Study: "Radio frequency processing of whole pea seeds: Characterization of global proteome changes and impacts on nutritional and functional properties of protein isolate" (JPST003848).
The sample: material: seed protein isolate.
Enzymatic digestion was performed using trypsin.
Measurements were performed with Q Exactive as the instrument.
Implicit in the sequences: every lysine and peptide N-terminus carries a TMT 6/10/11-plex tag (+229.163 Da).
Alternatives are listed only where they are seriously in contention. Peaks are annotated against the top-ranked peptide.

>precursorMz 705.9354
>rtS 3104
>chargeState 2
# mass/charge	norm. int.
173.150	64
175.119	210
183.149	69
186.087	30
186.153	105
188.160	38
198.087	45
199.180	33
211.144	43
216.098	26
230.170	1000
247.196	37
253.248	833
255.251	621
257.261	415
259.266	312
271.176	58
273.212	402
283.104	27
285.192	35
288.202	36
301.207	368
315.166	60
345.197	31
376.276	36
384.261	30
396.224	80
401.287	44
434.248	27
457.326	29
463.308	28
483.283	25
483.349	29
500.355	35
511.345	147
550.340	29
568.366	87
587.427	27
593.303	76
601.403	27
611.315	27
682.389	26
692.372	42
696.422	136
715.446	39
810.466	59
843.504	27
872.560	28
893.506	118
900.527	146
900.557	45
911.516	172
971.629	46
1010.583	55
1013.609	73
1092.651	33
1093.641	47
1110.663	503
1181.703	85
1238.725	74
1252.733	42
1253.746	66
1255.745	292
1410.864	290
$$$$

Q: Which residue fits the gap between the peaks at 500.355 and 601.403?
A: With a residue mass of 101.048, threonine (T) matches the gap of 101.048.

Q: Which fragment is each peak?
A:
175.119 → y1+
288.202 → y2+
401.287 → y3+
500.355 → y4+
601.403 → y5+
715.446 → y6+
843.504 → y7+
900.527 → y8+
1013.609 → y9+
1110.663 → y10+
301.207 → b1+
511.345 → b3+
568.366 → b4+
696.422 → b5+
810.466 → b6+
911.516 → b7+
1010.583 → b8+
271.176 → y2-NH3+
384.261 → y3-NH3+
1092.651 → y10-H2O+
1093.641 → y10-NH3+
893.506 → b7-H2O+
273.212 → a1+
483.349 → a3+
1410.864 → p+
315.166 → internal-NTV
396.224 → internal-PLGQ
611.315 → internal-PLGQNT
230.170 → cleaved tag

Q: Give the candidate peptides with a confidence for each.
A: APLGQNTVLLR
P(correct): 0.99
Lower-ranked matches: -